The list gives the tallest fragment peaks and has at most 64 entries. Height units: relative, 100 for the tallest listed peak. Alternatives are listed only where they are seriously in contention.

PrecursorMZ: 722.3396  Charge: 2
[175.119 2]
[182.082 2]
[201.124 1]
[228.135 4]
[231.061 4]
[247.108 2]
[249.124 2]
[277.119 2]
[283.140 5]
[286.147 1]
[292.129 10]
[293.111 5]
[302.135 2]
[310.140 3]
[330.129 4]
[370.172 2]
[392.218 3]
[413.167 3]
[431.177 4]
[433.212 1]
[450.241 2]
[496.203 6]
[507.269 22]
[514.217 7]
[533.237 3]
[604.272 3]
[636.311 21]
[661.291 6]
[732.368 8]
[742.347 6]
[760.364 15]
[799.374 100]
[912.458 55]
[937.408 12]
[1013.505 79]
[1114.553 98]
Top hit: DDVTTLYEGFQR (confidence 99%)
Chemical formula: C63H94N16O23
Monoisotopic mass: 1442.6678 Da
Precursor error: -2.2 ppm
Measured neutral mass: 1442.665 Da
Cleavage: one end was not made by the enzyme
Order taken from the database: F10-Q11
Matched peaks: 175.12 is y_1 +R, 450.24 is y_3 +FQ, 507.27 is y_4 +G, 636.31 is y_5 +E, 799.37 is y_6 +Y, 912.46 is y_7 +L, 1013.51 is y_8 +T, 1114.55 is y_9 +T, 231.06 is b_2 +DD, 330.13 is b_3 +V, 431.18 is b_4 +T, 937.41 is b_8, 413.17 is b_4-H2O, 514.22 is b_5-H2O, 302.14 is a_3, 201.12 is int. VT, 293.11 is int. YE

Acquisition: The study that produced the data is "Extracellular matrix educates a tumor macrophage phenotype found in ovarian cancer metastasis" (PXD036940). organism=Homo sapiens. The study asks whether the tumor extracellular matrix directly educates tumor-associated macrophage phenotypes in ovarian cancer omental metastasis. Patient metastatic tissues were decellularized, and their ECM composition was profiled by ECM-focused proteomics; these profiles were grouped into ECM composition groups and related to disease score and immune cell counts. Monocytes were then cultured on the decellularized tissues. Decellularized tissue sections; ECM enriched, solubilized in 8 M urea, reduced, alkylated, Lys-C and trypsin digested; label-free nanoUPLC-MS/MS (Orbitrap), Mascot search. Peptides were produced with trypsin as the protease. The measurements were made on Q Exactive.